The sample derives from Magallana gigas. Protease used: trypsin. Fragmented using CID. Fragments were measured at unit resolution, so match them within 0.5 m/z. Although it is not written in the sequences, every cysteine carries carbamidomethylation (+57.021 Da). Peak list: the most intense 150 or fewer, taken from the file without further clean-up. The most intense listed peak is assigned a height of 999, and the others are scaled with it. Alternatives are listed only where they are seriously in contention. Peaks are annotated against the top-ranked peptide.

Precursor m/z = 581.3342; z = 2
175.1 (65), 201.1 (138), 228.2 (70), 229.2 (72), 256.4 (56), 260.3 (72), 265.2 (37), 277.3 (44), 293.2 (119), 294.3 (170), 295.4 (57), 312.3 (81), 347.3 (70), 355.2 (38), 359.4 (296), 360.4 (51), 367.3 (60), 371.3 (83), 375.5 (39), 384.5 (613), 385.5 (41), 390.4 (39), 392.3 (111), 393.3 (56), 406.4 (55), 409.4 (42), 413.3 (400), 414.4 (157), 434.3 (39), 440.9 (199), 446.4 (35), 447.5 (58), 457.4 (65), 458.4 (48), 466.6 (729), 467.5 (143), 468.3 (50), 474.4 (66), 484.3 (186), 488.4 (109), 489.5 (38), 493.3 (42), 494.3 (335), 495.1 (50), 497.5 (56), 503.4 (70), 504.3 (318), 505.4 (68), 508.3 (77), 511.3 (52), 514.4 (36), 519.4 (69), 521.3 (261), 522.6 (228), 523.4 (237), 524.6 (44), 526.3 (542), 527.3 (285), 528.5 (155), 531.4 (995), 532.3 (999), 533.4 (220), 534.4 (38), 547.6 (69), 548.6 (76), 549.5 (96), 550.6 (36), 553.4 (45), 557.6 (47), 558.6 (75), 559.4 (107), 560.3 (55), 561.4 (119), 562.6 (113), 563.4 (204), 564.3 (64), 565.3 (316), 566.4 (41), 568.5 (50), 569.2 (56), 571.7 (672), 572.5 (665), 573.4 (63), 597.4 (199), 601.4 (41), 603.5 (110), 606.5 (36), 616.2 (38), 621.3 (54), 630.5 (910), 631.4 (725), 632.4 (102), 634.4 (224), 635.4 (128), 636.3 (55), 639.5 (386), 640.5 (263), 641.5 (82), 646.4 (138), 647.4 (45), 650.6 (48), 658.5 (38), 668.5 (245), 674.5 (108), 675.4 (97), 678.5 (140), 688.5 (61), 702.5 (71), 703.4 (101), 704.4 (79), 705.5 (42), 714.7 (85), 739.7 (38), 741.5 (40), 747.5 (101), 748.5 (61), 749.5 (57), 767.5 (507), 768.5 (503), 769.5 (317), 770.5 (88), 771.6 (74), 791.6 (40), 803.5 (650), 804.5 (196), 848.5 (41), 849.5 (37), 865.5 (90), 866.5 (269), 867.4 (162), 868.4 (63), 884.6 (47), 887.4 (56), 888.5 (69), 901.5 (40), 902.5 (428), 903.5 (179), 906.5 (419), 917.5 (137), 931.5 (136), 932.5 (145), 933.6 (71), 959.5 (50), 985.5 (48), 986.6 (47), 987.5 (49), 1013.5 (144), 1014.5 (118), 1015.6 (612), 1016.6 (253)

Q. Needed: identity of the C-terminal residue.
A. K, lysine.

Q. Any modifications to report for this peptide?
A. Yes. To report: cyclisation to pyroglutamate on the N-terminus.

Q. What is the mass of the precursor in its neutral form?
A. From (m/z − 1.00728) × 2 we get 1160.654 Da.

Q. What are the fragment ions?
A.
y(2) +IK: 260.3
y(3) +V: 359.4
y(4) +D: 474.4
y(5) +G: 531.4
y(6) +V: 630.5
y(7) +H: 767.5
y(7)^2: 384.5
y(8)^2 +L: 440.9
b(5): 532.3
b(7) +VG: 688.5
b(8) +D: 803.5
b(9) +V: 902.5
b(10) +I: 1015.6
b(3)-17: 265.2
b(9)-18: 884.6
a(4): 367.3
a(6): 603.5
y(3) isotope: 360.4
b(5) isotope: 533.4
b(8) isotope: 804.5
b(9) isotope: 903.5
b(10) isotope: 1016.6

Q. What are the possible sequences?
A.
1) [Gln->pyro-Glu]-QGLLHVGDVIK (secure, 99%)

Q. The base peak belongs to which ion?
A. m/z 532.3 is identified as b(5), representing the first 5 residues (QGLLH), charge 1+.

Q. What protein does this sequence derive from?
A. MAGUK p55 subfamily member 2 (CGI_10022462, K1R4J0), residues 447 to 457 (other genes whose proteins hold it: 1).

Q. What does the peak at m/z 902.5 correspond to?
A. That's b(9) at m/z 902.5, in other words the first 9 residues (QGLLHVGDV), charge 1+.